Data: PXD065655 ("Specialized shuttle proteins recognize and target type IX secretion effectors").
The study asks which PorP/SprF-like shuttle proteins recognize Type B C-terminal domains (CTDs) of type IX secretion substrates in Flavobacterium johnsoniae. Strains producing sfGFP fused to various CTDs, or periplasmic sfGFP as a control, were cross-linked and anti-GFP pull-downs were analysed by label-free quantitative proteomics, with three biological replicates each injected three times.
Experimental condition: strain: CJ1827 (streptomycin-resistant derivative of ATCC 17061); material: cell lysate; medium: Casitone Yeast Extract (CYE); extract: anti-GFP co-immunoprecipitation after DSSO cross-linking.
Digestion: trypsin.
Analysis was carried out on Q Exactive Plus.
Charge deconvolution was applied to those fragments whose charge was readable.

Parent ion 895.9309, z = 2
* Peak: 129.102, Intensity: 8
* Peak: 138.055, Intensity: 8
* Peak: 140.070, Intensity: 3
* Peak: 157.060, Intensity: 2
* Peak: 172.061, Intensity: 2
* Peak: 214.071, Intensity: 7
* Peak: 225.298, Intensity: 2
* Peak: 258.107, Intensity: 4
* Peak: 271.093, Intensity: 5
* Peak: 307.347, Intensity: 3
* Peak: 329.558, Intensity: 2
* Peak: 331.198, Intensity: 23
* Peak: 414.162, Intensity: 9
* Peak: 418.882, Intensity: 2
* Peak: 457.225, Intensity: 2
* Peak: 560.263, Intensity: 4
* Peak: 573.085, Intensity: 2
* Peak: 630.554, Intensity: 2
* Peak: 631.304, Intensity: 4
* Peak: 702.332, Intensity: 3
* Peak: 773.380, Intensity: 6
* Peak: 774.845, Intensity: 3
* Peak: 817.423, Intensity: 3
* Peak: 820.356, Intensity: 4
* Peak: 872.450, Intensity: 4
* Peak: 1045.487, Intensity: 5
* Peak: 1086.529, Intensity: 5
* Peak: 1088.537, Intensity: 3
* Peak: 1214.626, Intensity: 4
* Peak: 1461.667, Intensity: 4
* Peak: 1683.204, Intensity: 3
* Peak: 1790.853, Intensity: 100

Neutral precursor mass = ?
Taking the proton mass 1.00728 off the m/z and then multiplying by 2 gives 1789.847 Da.

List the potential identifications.
(+27.99)-QAEGYKDVVAAAGGDPSK
How sure: 90%

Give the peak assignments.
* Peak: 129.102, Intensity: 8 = y1-H2O
* Peak: 138.055, Intensity: 8 = ?
* Peak: 140.070, Intensity: 3 = ?
* Peak: 157.060, Intensity: 2 = b1
* Peak: 172.061, Intensity: 2 = ?
* Peak: 214.071, Intensity: 7 = ?
* Peak: 225.298, Intensity: 2 = ?
* Peak: 258.107, Intensity: 4 = int AEG
* Peak: 271.093, Intensity: 5 = ?
* Peak: 307.347, Intensity: 3 = ?
* Peak: 329.558, Intensity: 2 = ?
* Peak: 331.198, Intensity: 23 = y3
* Peak: 414.162, Intensity: 9 = b4
* Peak: 418.882, Intensity: 2 = ?
* Peak: 457.225, Intensity: 2 = ?
* Peak: 560.263, Intensity: 4 = y6
* Peak: 573.085, Intensity: 2 = ?
* Peak: 630.554, Intensity: 2 = ?
* Peak: 631.304, Intensity: 4 = y7
* Peak: 702.332, Intensity: 3 = y8
* Peak: 773.380, Intensity: 6 = y9
* Peak: 774.845, Intensity: 3 = ?
* Peak: 817.423, Intensity: 3 = ?
* Peak: 820.356, Intensity: 4 = b7
* Peak: 872.450, Intensity: 4 = y10
* Peak: 1045.487, Intensity: 5 = ?
* Peak: 1086.529, Intensity: 5 = y12
* Peak: 1088.537, Intensity: 3 = ?
* Peak: 1214.626, Intensity: 4 = y13
* Peak: 1461.667, Intensity: 4 = ?
* Peak: 1683.204, Intensity: 3 = ?
* Peak: 1790.853, Intensity: 100 = prec

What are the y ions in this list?
y3, y6, y7, y8, y9, y10, y12 and y13.

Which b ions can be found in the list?
b1, b4 and b7.

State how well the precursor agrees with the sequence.
m/z (calc) = 895.9314; error = -0.6 ppm.

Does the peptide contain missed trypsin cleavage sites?
Cleavage did not occur after K6; the total is 1.